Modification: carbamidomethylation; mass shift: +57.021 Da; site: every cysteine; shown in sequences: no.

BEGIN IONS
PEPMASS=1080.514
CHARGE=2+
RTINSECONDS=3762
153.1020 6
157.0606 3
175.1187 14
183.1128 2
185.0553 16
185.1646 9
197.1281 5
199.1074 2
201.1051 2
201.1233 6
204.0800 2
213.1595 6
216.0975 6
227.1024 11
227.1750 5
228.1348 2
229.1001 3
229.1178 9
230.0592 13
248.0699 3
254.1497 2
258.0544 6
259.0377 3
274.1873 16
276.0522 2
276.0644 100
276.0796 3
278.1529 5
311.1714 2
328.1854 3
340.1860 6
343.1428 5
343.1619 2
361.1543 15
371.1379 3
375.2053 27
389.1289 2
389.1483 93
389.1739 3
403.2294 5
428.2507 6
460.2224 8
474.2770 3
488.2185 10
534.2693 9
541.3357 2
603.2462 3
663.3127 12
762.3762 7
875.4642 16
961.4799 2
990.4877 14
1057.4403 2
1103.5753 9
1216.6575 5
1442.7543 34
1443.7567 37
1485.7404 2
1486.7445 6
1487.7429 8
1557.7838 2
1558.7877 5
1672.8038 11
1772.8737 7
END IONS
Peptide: CDLVDDPELIDLVEMEVR [99%]
PTMs: only the fixed ones
Theoretical neutral mass: 2159.0126 Da
Share of listed intensity explained: 76%
Backbone bonds with an ion: 15 of 17
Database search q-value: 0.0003
Order taken from the database: C1-D2, P7-E8
Marked peaks: y1 at 175.12 | internal LV-28 at 185.16 | internal PE-28 at 199.11 | internal DL-28 at 201.12 | internal LV at 213.16 | internal PE at 227.10 | internal LI at 227.18 | internal DL at 229.12 | a2 at 248.07 | b2-18 at 258.05 | y2 at 274.19 | b2 at 276.06 | internal DLV at 328.19 | internal PEL at 340.19 | a3 at 361.15 | b3-18 at 371.14 | b3 at 389.15 | y3 at 403.23 | a4 at 460.22 | b4 at 488.22 | y4 at 534.27 | b5 at 603.25 | y5 at 663.31 | y6 at 762.38 | y7 at 875.46 | y8 at 990.49 | b9 at 1057.44 | y9 at 1103.58 | y10 at 1216.66 | y12 at 1442.75 | y12 13C at 1443.76 | y13 at 1557.78 | y14 at 1672.80

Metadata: Protein digestion was performed with trypsin. Spectra from Q Exactive, fragmentation method HCD.